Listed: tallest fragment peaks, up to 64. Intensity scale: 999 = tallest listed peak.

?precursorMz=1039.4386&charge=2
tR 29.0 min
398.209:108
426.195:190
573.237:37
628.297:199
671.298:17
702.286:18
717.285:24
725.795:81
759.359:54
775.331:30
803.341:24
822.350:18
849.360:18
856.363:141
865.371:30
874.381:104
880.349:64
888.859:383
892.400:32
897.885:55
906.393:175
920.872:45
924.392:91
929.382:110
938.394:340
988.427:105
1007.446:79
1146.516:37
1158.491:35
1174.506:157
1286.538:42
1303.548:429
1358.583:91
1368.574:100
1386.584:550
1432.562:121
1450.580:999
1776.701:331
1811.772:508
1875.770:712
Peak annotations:
628.297 → y7+
775.331 → y8+
759.359 → b6+
874.381 → b7+
988.427 → b8+
1174.506 → b9+
1303.548 → b10+
1450.580 → b11+
725.795 → b11++
1776.701 → b15+
888.859 → b15++
1875.770 → b16+
938.394 → b16++
856.363 → b7-H2O+
1286.538 → b10-NH3+
1386.584 → b11-CH4SO+
1432.562 → b11-H2O+
717.285 → b11-NH3++
822.350 → b14-H2O++
880.349 → b15-NH3++
1811.772 → b16-CH4SO+
929.382 → b16-H2O++
1146.516 → a9+
1007.446 → prec-CH4SO++
Putative peptide: KKDEEEDNWEM[Oxidation]PGGDVPS
P(correct): 0.90
Modifications: oxidation on M11
Calculated mass: 2076.8582 Da
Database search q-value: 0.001
Observed mass: 2076.863 Da

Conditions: The sample is from Arabidopsis thaliana. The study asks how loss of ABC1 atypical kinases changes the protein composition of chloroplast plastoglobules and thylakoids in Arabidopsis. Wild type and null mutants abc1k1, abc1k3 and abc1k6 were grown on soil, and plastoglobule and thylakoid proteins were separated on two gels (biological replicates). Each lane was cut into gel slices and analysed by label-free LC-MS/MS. Sample conditions: strain: Col-0; time: 2.5 weeks growth; medium: soil, 16 hour photoperiod. The sample was digested using trypsin. Acquisition was done on Q Exactive.